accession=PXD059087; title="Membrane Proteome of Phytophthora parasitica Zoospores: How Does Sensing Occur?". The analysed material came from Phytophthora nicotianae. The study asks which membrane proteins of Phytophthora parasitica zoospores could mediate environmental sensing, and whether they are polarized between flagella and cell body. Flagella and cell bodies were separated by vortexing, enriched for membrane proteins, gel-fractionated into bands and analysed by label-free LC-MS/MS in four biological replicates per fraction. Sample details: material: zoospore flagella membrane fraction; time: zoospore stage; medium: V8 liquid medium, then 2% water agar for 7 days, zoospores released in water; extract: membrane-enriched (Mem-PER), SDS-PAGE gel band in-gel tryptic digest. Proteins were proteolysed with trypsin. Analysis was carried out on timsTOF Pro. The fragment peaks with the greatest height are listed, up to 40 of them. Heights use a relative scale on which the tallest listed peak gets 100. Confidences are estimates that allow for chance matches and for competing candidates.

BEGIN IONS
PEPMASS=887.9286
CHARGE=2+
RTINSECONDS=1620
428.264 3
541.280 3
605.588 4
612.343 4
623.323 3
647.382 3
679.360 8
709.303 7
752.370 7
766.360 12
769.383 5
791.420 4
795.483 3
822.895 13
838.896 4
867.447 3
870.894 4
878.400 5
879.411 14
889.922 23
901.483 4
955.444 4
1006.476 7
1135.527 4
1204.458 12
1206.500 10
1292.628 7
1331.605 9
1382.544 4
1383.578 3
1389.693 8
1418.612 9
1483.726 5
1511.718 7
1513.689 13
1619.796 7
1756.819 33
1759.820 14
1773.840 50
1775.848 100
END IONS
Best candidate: GVNNVGVEGEC(pam)AFGVPR
Chance of being right: 40%
Close rivals: none of these - 60%
Precursor neutral mass: 1773.843 Da
Peaks accounted for: 428.264 is y4 | 541.280 is b6 | 623.323 is b7-NH3 | 752.370 is b8-NH3 | 769.383 is b8 | 879.411 is precursor-NH3²⁺ | 955.444 is b10 | 1006.476 is y9 | 1135.527 is y10